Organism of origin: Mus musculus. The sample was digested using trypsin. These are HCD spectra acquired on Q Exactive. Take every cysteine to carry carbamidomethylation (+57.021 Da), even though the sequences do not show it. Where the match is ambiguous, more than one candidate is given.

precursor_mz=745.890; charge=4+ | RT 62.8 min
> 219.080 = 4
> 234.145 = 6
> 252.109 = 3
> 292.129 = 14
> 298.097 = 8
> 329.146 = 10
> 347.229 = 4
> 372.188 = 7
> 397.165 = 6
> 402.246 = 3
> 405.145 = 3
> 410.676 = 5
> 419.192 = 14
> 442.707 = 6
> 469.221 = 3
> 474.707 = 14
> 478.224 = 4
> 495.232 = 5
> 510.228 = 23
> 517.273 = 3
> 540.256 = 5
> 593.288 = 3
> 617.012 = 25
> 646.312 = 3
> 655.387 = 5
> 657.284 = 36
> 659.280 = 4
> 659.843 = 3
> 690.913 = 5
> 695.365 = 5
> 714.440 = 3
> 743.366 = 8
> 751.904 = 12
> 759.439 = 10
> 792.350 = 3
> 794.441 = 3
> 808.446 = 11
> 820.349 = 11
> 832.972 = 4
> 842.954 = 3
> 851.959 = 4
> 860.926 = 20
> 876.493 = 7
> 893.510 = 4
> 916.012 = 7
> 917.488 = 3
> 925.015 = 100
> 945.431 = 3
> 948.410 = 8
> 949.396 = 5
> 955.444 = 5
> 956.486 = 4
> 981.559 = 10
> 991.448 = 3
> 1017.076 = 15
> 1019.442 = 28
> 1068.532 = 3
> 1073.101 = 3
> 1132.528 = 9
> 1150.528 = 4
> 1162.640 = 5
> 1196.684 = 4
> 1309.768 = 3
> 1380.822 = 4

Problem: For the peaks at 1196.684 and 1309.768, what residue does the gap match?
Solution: The spacing of 113.084 matches leucine or isoleucine (L/I), whose residue mass is 113.084.

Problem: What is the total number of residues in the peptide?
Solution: Residues: 25.

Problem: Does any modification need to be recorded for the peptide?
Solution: Yes: oxidation on M5.

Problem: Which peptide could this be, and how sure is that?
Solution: HCVLM(ox)YQALPSFHAIFRPHQALLSK (almost certain)

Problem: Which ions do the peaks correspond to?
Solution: 925.02 y16++; 657.28 b5; 1019.44 b8; 617.01 y16+++; 510.23 b8++; 1017.08 y18++; 292.13 internal YQ; 474.71 b7++; 820.35 b6; 981.56 y17++; 329.15 b5++; 759.44 y13++; 1132.53 b9; 298.10 b2; 948.41 b7; 916.01 y16-H2O++; 876.49 y15++; 234.15 y2; 397.17 b3; 655.39 y11++; 540.26 internal PSFHA; 690.91 y12++; 410.68 b6++; 955.44 b8-CH4SO; 1162.64 y20++; 1380.82 y12; 347.23 y3; 832.97 y14++; 1196.68 y10; 893.51 y8; 1309.77 y11; 991.45 a8; 593.29 b5-CH4SO; 469.22 internal PSFH; 792.35 a6; 1068.53 b9-CH4SO

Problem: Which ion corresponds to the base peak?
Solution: m/z 925.015 is assigned as y16++, that is, the last 16 residues (PSFHAIFRPHQALLSK), charge 2+.